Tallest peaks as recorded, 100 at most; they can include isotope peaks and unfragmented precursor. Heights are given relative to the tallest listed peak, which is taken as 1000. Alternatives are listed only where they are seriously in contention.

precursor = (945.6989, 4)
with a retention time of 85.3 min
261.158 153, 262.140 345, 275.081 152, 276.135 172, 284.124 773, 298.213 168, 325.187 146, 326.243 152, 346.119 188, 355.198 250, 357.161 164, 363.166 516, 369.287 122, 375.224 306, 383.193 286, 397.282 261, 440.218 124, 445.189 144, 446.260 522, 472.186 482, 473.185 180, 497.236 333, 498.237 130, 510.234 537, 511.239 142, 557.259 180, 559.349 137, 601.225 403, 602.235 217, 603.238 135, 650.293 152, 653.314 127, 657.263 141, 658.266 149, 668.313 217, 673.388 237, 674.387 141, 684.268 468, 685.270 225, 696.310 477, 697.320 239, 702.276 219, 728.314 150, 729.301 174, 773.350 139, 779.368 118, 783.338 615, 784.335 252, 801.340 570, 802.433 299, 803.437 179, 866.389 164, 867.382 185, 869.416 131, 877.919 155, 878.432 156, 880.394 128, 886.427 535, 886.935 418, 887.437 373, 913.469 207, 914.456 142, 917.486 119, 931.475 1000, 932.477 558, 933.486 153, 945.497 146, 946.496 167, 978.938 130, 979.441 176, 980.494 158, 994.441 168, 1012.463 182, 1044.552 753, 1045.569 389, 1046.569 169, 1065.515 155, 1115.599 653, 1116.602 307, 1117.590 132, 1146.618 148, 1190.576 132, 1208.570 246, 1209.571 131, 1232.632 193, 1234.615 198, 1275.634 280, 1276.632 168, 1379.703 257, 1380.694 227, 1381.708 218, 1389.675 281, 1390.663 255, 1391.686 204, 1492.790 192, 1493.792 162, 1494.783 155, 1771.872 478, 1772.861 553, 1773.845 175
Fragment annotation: [(262.14, "y2"), (375.22, "y3"), (446.26, "y4"), (559.35, "y5"), (673.39, "y6"), (802.43, "y7"), (931.48, "y8"), (1044.55, "y9"), (1115.60, "y10"), (1275.63, "y11"), (1389.68, "y12"), (1771.87, "y16"), (886.43, "y16++"), (363.17, "b3"), (510.23, "b4"), (696.31, "b5"), (783.34, "b6"), (1012.46, "b8"), (1208.57, "b10"), (913.47, "y8-H2O"), (914.46, "y8-NH3"), (877.92, "y16-NH3++"), (866.39, "b7-H2O"), (867.38, "b7-NH3"), (994.44, "b8-H2O"), (1190.58, "b10-H2O"), (275.08, "internal NC[Carbamidomethyl]"), (276.14, "internal FQ"), (284.12, "internal PAD"), (298.21, "internal IAL"), (325.19, "internal QPV"), (346.12, "internal NC[Carbamidomethyl]A"), (357.16, "internal PQM"), (383.19, "internal VPAD"), (445.19, "internal DETV"), (472.19, "internal PQMD"), (497.24, "internal PADVN"), (601.23, "internal PQMDE"), (657.26, "internal PADVNC[Carbamidomethyl]"), (702.28, "internal PQMDET"), (473.19, "internal PQMD 13C"), (498.24, "internal PADVN 13C"), (511.24, "b4 13C"), (674.39, "y6 13C"), (784.34, "b6 13C"), (803.44, "y7 13C"), (886.94, "y16++ 13C"), (887.44, "y16++ 13C2"), (932.48, "y8 13C"), (933.49, "y8 13C2"), (1116.60, "y10 13C"), (1209.57, "b10 13C"), (1276.63, "y11 13C"), (1772.86, "y16 13C")]
Proposed peptide: SFQFWSTQPVPQMDETVPADVNC[Carbamidomethyl]AIEENIALDK, 0.99
Mods: carbamidomethylation on C23
Calculated monoisotopic mass: 3778.7495 Da
Matched intensity: 66%
Bond coverage: 18 of 32
Neutral mass: 3778.766 Da
Order not fixed by the main ion series: S1-Q3, T7-Q8, P9-V10, P11-V17, P18-V21, D32-K33

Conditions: Digest: trypsin. Method used for fragmentation: HCD.